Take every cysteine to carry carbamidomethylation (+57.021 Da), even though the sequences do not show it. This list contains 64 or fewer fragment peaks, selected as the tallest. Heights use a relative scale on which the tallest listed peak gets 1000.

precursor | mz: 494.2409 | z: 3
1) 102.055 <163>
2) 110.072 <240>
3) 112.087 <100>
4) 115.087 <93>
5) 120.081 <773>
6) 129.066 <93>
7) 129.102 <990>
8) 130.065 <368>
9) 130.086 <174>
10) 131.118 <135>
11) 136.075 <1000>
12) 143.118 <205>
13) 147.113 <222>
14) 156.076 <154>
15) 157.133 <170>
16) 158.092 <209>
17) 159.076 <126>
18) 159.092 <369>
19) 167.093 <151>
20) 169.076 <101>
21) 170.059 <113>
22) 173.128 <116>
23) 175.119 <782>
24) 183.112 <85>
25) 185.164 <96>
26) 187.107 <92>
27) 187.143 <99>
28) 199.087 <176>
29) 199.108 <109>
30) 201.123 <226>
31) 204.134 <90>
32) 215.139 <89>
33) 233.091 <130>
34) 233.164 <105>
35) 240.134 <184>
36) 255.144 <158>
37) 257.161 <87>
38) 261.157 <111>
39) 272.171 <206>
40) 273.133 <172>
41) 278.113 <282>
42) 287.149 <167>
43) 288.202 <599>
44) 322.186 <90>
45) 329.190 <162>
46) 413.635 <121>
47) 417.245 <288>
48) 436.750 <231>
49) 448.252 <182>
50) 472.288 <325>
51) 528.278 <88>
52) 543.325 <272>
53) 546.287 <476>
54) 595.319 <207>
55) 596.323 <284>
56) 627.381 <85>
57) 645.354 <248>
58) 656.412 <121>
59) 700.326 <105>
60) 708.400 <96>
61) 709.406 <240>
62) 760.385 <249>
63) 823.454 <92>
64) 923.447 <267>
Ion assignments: y1 +R = 175.12, y2 +L = 288.20, y3 +E = 417.25, y4 +E = 546.29, y5 +V = 645.35, y6 +D = 760.39, y7 +Y = 923.45, y1-NH3 = 158.09, y4-H2O = 528.28, a2 = 273.13, Imm-E = 102.06, Imm-R-NH3 = 112.09, Imm-Y = 136.08, Imm-W = 159.09
Peptide: NWEKYDVEELR
Confidence: near certain, 99%
Elemental formula: C66H97N17O22 | Bond coverage: 7 of 10 | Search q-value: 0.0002 | From protein: 2-hydroxyacid dehydrogenase (PHATRDRAFT_48946, B7G8Z0) | Location: 222-232 | Protein's organism: Phaeodactylum tricornutum

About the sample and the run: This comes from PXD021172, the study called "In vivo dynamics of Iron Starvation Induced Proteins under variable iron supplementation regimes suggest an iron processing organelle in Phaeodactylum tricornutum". Material from Phaeodactylum tricornutum was analysed. Sample conditions: material: cells. The protease used was trypsin. The instrument used was Q Exactive Plus.